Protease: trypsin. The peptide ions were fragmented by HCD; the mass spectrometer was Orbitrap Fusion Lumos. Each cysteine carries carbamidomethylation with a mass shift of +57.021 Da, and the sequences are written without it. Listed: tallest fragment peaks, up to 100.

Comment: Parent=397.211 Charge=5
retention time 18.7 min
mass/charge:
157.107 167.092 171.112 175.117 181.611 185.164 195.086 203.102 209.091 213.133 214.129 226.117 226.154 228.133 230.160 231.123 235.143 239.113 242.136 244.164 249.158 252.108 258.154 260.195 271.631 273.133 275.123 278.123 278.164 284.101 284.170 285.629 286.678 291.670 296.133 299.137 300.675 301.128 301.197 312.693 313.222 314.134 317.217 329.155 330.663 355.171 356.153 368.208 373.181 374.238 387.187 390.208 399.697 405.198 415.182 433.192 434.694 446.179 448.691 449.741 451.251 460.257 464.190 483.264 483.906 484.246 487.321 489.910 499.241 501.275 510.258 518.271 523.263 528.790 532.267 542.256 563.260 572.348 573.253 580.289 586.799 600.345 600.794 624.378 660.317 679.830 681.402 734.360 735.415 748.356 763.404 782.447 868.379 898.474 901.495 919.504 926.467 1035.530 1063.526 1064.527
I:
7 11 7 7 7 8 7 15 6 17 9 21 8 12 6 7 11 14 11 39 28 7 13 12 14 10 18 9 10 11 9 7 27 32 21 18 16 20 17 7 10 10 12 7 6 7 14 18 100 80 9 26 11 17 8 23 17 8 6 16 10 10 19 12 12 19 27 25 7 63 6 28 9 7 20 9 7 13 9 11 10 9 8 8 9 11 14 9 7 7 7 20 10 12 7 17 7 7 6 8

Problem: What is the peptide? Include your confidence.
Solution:
1. RTDKVYYHHTGHIGGIK (99%)

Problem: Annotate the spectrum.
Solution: 260.20: y2 | 317.22: y3 | 374.24: y4 | 487.32: y5 | 244.16: y5++ | 624.38: y6 | 312.69: y6++ | 681.40: y7 | 782.45: y8 | 919.50: y9 | 460.26: y9++ | 528.79: y10++ | 258.15: b2 | 373.18: b3 | 501.28: b4 | 600.35: b5 | 300.68: b5++ | 763.40: b6 | 926.47: b7 | 1063.53: b8 | 532.27: b8++ | 600.79: b9++ | 679.83: b11++ | 748.36: b12++ | 499.24: b12+++ | 901.50: y9-H2O | 451.25: y9-H2O++ | 355.17: b3-H2O | 356.15: b3-NH3 | 483.26: b4-H2O | 484.25: b4-NH3 | 242.14: b4-H2O++ | 291.67: b5-H2O++ | 523.26: b8-H2O++ | 230.16: a2 | 572.35: a5 | 735.42: a6 | 898.47: a7 | 1035.53: a8 | 167.09: internal-GH-CO | 171.11: internal-IG | 195.09: internal-GH | 228.13: internal-IGG | 239.11: internal-HT | 273.13: internal-YH-CO | 275.12: internal-HH | 278.12: internal-HTG-H2O | 296.13: internal-HTG | 301.13: internal-YH | 433.19: internal-HHTG | 464.19: internal-YYH | 563.26: internal-VYYH | 1064.53: b8 M+1

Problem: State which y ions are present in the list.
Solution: y2, y3, y4, y5, y6, y7, y8, y9 and y10.

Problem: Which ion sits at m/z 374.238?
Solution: The annotation at m/z 374.238 is y4, which stands for the last 4 residues (GGIK), charge 1+.

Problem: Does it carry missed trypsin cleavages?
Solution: The number of missed sites is 2: after R1 and K4.

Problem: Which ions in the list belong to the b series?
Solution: b2, b3, b4, b5, b6, b7, b8, b9, b11 and b12.